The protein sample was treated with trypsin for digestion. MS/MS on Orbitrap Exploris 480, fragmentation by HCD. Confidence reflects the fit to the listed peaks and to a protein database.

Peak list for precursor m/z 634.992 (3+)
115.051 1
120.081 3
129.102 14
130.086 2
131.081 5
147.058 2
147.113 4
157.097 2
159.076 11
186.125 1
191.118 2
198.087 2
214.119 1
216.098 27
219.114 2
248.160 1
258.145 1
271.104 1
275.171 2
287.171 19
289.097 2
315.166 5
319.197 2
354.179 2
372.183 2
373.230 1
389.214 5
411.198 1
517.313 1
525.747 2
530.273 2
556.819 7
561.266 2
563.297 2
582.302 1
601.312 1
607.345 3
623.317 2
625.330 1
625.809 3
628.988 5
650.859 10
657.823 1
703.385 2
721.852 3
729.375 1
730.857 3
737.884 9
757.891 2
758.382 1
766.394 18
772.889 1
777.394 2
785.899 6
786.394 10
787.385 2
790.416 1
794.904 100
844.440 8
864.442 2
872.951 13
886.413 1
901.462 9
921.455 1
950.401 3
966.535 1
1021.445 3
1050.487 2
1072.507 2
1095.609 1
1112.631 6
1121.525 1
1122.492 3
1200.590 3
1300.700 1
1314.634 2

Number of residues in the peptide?
A total of 18 residues.

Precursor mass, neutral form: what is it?
Neutral mass: 1901.954 Da; formula: (m/z − 1.00728) × 3.

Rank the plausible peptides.
#1 TGGVGGC[+71.0371]STPGRVWKNQK [90%]

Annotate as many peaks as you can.
m/z 115.051: int. GG
m/z 129.102: y1-H2O
m/z 130.086: y1-NH3
m/z 131.081: a2
m/z 147.113: y1
m/z 157.097: int. GV
m/z 159.076: b2
m/z 198.087: b3-H2O
m/z 214.119: int. GGV
m/z 216.098: b3
m/z 258.145: y2-NH3
m/z 275.171: y2
m/z 287.171: a4
m/z 289.097: int. GGC[+71.0371]
m/z 315.166: b4
m/z 354.179: b5-H2O
m/z 389.214: y3
m/z 411.198: b6-H2O
m/z 517.313: y4
m/z 556.819: y9^2
m/z 563.297: y15^3
m/z 582.302: y16^3
m/z 601.312: y17^3
m/z 607.345: y10^2
m/z 628.988: prec-H2O^3
m/z 650.859: y11^2
m/z 703.385: y5
m/z 729.375: y12-NH3^2
m/z 737.884: y12^2
m/z 766.394: y13^2
m/z 785.899: y14-H2O^2
m/z 786.394: y14-NH3^2
m/z 794.904: y14^2
m/z 844.440: y15^2
m/z 864.442: y16-NH3^2
m/z 872.951: y16^2
m/z 901.462: y17^2
m/z 1095.609: y9-NH3
m/z 1112.631: y9
m/z 1200.590: b13